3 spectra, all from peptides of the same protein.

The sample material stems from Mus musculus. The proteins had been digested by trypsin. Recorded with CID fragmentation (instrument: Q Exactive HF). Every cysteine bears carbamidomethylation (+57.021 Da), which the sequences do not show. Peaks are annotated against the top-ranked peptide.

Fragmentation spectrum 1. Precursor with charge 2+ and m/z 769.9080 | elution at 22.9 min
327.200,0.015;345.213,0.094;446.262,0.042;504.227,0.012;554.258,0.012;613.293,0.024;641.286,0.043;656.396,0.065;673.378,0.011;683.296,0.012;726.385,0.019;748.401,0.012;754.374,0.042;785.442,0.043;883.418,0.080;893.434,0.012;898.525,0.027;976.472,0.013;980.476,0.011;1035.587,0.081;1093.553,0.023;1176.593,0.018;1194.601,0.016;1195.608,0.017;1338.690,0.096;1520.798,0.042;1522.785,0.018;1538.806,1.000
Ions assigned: 327.20 [y(3)-H2O], 345.21 [y(3)], 446.26 [y(4)], 504.23 [b(5)], 613.29 [a(6)], 641.29 [b(6)], 656.40 [y(6)], 726.39 [y(13)^2], 754.37 [b(7)], 785.44 [y(7)], 883.42 [b(8)], 898.53 [y(8)], 980.48 [b(9)], 1035.59 [y(9)], 1093.55 [b(10)], 1176.59 [b(11)-H2O], 1194.60 [b(11)], 1195.61 [b(11)+i], 1338.69 [y(12)], 1538.81 [prec]
Best hit: SISSEHLEPITPTK [99%]

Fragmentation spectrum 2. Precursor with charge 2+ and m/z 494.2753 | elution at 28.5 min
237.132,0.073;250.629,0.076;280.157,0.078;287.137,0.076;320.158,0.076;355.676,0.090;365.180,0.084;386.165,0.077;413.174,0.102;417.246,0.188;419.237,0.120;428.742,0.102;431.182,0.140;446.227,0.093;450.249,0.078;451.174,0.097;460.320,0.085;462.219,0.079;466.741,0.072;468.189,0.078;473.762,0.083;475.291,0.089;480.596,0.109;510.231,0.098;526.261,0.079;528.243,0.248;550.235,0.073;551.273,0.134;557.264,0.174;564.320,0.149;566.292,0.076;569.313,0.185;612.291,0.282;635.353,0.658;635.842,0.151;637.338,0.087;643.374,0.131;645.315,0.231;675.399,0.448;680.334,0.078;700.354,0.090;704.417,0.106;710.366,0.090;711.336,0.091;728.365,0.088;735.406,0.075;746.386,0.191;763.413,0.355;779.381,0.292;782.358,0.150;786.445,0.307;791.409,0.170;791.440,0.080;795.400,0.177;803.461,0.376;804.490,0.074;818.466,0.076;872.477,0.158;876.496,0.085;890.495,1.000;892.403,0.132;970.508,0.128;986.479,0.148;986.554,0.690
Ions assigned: 460.32 [y(4)], 510.23 [b(5)-H2O], 528.24 [b(5)], 675.40 [y(6)], 711.34 [b(7)-NH3], 728.37 [b(7)], 786.45 [y(7)-NH3], 803.46 [y(7)], 872.48 [y(8)-H2O], 890.50 [y(8)]
Best hit: PSQNTISLK [99%]

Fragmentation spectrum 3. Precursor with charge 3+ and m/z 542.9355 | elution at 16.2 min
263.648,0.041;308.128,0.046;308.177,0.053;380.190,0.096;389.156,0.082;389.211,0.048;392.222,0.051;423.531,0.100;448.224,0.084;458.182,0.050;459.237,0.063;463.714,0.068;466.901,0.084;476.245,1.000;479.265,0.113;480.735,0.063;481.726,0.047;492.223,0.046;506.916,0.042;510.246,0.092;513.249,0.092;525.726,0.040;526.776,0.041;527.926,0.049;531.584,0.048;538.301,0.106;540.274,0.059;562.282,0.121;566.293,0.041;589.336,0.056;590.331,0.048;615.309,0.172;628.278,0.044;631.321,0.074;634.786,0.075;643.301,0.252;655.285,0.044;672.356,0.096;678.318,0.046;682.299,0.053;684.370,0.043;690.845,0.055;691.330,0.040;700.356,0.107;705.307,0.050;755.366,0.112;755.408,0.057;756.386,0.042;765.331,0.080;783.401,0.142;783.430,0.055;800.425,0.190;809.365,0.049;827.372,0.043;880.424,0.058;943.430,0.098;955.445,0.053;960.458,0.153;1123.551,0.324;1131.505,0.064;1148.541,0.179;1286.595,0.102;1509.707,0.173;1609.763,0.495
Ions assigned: 389.21 [y(3)], 466.90 [y(12)^3], 476.25 [y(4)], 479.27 [b(4)], 480.74 [y(8)^2], 538.30 [a(5)], 566.29 [b(5)], 589.34 [y(5)], 634.79 [y(11)-NH3^2], 643.30 [y(11)^2], 672.36 [y(6)], 690.85 [y(12)-H2O^2], 691.33 [y(12)-NH3^2], 755.37 [y(13)-H2O^2], 783.40 [y(7)-NH3], 800.43 [y(7)], 809.37 [b(7)-H2O], 827.37 [b(7)], 943.43 [y(8)-NH3], 955.45 [b(8)], 960.46 [y(8)], 1131.51 [y(10)-NH3], 1148.54 [y(10)], 1509.71 [y(13)-H2O]
Best hit: VELHSTCQT(-h2o)ISVDR [90%]

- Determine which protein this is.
  Transcription elongation factor SPT5 (Supt5h, O55201).

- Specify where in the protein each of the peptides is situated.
  PSQNTISLK (296-304), VELHSTCQTISVDR (728-741), SISSEHLEPITPTK (1018-1031).

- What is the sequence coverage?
  Of the 1082 residues in the protein, the peptides cover 37, or 3%.